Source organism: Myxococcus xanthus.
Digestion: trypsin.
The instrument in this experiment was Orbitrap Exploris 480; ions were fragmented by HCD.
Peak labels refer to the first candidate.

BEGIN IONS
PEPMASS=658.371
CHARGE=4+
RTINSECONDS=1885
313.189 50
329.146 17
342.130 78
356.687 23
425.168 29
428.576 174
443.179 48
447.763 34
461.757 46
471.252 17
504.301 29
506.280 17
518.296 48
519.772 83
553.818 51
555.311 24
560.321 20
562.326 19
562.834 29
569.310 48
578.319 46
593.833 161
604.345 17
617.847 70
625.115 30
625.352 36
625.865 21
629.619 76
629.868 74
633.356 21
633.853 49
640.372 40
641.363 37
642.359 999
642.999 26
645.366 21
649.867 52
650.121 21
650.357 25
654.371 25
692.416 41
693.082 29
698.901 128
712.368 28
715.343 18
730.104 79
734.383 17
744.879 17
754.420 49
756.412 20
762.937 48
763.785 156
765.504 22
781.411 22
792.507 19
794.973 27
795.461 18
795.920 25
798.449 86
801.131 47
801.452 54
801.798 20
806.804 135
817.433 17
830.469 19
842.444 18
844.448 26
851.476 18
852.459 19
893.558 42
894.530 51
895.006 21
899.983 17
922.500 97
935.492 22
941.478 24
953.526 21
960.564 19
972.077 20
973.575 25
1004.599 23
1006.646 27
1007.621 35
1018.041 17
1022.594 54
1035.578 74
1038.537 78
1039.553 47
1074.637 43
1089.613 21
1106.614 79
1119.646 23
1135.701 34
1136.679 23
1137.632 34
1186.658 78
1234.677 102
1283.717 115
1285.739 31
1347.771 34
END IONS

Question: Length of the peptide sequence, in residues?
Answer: 23 amino acid residues.

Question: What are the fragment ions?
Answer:
- 1089.613: y(9)
- 1186.658: y(10) +P
- 593.833: y(10)++
- 1283.717: y(11) +P
- 642.359: y(11)++
- 428.576: y(11)+++
- 698.901: y(12)++ +L
- 762.937: y(13)++ +Q
- 798.449: y(14)++ +A
- 640.372: y(17)+++ +PLI
- 692.416: y(18)+++ +R
- 730.104: y(19)+++ +I
- 763.785: y(20)+++ +T
- 806.804: y(21)+++ +E
- 629.619: y(22)++++ +P
- 342.130: b(3) +DPE
- 443.179: b(4) +T
- 712.368: b(6) +IR
- 356.687: b(6)++
- 922.500: b(8) +PL
- 461.757: b(8)++
- 1035.578: b(9) +I
- 518.296: b(9)++
- 1106.614: b(10) +A
- 553.818: b(10)++
- 1234.677: b(11) +Q
- 617.847: b(11)++
- 1347.771: b(12) +L
- 633.356: y(11)-H2O++
- 633.853: y(11)-NH3++
- 754.420: y(13)-NH3++
- 1136.679: y(20)-NH3++
- 425.168: b(4)-H2O
- 313.189: internal IAQ
- 629.868: y(22)++++ isotope

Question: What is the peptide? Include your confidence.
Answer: DPETIRPLIAQLPPLNRPAYEVK - 0.99